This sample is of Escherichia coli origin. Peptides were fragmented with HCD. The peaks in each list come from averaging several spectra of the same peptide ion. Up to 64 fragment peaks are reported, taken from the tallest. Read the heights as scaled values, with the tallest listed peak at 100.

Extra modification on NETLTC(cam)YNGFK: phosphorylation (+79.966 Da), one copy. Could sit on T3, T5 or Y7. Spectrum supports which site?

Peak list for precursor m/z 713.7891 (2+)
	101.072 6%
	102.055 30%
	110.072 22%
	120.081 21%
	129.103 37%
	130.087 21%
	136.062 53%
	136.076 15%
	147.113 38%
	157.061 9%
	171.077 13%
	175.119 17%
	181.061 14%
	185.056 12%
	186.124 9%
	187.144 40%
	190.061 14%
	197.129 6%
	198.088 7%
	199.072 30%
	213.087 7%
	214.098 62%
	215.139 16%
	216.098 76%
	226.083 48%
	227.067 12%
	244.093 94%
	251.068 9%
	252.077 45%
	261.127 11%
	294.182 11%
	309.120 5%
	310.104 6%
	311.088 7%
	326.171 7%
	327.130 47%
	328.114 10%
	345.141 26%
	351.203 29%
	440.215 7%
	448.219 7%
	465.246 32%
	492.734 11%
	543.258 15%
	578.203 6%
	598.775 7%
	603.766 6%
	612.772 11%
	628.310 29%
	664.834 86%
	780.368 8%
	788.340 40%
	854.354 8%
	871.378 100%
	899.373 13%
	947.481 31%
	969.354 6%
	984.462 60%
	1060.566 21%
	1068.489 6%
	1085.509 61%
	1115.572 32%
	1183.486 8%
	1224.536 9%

The evidence from b3 at 345.141 and y7 at 969.354 fits T5 and not T3. Supporting ion data: y5 at 628.310 and y6 at 788.340. Fit: T5, not Y7. It sits on T5: NETLT(ph)C(cam)YNGFK.

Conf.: 99%
Fragment ions: Imm-E = 102.055, Imm-F = 120.081, y1-H2O = 129.103, y1-NH3 = 130.087, Imm-Y = 136.076, y1 = 147.113, internal TL-CO = 187.144, internal TL-H2O = 197.129, internal TL = 215.139, a2 = 216.098, b2-H2O = 226.083, b2-NH3 = 227.067, b2 = 244.093, y2 = 294.182, b3-H2O = 327.130, b3-NH3 = 328.114, b3 = 345.141, y3 = 351.203, b4-H2O = 440.215, y4-NH3 = 448.219, y4 = 465.246, y8-H3PO4^2 = 492.734, y9-H3PO4^2 = 543.258, y5 = 628.310, y6 = 788.340, y7-H3PO4 = 871.378, y7 = 969.354, y8-H3PO4 = 984.462, y9-H3PO4 = 1085.509, y9 = 1183.486